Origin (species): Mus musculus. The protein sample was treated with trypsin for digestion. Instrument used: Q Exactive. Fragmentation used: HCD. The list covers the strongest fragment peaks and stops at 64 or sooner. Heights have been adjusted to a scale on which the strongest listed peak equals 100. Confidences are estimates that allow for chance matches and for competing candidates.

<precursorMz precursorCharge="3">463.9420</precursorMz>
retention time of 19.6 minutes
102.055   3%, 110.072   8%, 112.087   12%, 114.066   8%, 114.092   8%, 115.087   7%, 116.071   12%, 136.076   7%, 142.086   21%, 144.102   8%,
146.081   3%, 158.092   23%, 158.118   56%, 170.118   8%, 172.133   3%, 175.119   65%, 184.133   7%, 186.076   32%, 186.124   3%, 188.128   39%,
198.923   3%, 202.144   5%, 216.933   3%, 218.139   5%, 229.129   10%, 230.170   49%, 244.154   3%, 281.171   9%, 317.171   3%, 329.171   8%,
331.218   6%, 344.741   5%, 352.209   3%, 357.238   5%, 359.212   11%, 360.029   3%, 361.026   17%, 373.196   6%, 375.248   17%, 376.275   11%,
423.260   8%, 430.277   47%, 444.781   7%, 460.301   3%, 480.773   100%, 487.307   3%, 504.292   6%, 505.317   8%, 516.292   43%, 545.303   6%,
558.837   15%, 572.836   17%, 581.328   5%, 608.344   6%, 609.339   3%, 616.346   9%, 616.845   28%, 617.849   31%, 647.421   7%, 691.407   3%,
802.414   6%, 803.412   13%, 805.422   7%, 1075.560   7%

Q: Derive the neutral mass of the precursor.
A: Take the m/z, subtract 1.00728, multiply what remains by 3, and you get 1388.804 Da.

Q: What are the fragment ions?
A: 175.12: y1 +R, 430.28: y4 +ALA, 545.30: y5 +D, 359.21: b1 +[TMT6plex]-E, 423.26: b3^2 +K[TMT6plex]E, 480.77: b4^2 +D, 516.29: b5^2 +A, 572.84: b6^2 +L, 158.09: y1-NH3, 229.13: y2-NH3, 331.22: a1, 102.06: immonium E, 112.09: immonium R-NH3, 230.17: intact tag

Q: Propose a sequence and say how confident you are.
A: [TMT6plex]-EK[TMT6plex]EDALAR (99%)

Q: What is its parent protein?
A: DnaJ homolog subfamily C member 1 (Dnajc1, Q61712), residues 255 to 262.

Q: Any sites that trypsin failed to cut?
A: 1, C-terminal to K2.